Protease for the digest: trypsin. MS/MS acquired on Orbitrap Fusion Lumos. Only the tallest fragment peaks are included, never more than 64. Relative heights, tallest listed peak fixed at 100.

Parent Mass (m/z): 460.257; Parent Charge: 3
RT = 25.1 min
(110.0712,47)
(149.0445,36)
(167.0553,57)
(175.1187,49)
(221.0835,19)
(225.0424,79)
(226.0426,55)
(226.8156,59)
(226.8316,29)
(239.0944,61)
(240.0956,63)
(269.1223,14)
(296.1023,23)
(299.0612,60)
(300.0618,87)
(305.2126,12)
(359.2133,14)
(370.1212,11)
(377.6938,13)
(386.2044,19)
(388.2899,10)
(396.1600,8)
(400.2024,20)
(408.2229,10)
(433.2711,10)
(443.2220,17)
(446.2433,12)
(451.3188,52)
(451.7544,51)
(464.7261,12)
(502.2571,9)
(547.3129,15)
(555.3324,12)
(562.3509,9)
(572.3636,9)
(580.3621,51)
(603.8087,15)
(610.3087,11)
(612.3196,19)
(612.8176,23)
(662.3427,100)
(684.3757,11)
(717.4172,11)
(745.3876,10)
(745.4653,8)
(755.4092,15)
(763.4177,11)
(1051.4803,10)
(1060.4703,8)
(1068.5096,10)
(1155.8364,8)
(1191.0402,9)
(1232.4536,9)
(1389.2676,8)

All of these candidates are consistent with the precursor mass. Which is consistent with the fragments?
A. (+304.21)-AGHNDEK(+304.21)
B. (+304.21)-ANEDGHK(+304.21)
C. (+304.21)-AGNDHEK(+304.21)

C.

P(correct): 0.99
Fragment ions: imm H 110.0712, tag ion 305.2126, y3²⁺ 359.2133, b5²⁺ 400.2024, b2 433.2711, y1 451.3188, b6²⁺ 464.7261, y6²⁺ 502.2571, b3 547.3129, y2-H2O 562.3509, y2 580.3621, b4 662.3427, y3 717.4172